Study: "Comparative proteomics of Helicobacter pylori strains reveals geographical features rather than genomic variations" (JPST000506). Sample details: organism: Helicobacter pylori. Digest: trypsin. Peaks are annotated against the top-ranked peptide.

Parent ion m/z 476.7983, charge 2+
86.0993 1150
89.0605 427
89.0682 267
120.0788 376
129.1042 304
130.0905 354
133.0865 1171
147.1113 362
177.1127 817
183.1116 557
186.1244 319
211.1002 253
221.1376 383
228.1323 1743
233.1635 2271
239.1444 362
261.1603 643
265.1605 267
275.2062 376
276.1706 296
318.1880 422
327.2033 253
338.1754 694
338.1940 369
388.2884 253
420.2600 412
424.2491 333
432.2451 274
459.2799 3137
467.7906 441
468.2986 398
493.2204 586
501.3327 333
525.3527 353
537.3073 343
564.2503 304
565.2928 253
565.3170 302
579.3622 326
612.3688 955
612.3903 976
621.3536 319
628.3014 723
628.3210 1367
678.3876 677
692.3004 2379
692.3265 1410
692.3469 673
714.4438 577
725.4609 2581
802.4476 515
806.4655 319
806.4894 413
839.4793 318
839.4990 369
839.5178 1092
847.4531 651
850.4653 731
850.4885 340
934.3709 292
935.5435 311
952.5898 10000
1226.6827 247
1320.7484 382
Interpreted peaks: y1 +K at 147.1113; y2 +K at 275.2062; y3 +L at 388.2884; y4 +H at 525.3527; y5 +S at 612.3903; y6 +L at 725.4609; y7 +N at 839.5178; y7^2 at 420.2600; b2 +LN at 228.1323; b5 +LSH at 565.3170; b6 +L at 678.3876; b7 +K at 806.4894; precursor-18^2 at 467.7906; precursor at 952.5898; L/I immonium at 86.0993
Ranked matches:
1) LNLSHLKK - 99%
PTMs: none; Theoretical neutral mass: 951.5866 Da; Share of listed intensity explained: 41%; Cleavages seen: 7 of 7; Organism: Helicobacter pylori; Precursor neutral mass: 951.582 Da